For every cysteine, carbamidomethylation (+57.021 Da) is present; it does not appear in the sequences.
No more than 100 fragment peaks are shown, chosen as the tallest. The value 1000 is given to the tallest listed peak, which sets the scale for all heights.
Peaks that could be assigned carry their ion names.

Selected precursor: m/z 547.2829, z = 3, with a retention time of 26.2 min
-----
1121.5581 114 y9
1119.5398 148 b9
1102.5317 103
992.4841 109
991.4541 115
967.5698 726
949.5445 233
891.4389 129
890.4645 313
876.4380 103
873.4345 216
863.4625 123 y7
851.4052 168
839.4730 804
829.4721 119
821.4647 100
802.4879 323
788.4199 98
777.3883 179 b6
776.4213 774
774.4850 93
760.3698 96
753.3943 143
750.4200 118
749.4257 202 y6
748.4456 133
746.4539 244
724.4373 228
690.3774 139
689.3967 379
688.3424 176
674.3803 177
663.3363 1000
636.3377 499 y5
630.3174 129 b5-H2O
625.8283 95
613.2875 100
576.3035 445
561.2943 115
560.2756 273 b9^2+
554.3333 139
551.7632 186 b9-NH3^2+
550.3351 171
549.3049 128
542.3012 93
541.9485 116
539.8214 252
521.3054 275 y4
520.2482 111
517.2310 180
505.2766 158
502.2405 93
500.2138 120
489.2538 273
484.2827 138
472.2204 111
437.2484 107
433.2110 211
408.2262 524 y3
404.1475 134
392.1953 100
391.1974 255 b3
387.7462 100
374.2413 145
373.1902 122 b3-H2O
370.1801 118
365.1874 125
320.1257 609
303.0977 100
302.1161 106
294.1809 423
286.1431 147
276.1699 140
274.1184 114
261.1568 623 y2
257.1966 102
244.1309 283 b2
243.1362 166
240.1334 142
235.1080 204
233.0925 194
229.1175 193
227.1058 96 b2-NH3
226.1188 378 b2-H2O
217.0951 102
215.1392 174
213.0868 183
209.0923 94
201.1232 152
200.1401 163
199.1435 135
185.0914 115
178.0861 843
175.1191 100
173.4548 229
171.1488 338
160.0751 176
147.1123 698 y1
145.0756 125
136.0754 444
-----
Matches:
  KDFKEENLDIFNK - 99%
Formula: C74H114N18O24
Precursor error: +0.9 ppm
Share of listed intensity explained: 23%
Bonds covered: 10 of 12
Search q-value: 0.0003
From protein: Release factor glutamine methyltransferase (prmC, Q8R619)
Protein positions: 50-62
Organism: Fusobacterium nucleatum
Stretches of unproven order: K1-D2

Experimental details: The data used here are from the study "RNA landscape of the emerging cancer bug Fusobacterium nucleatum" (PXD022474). This one is from Fusobacterium nucleatum subsp. nucleatum ATCC 23726. Recorded for this sample: strain: ATCC 23726. Enzymatic digestion was performed using trypsin. Spectra were recorded on Orbitrap Fusion using HCD fragmentation.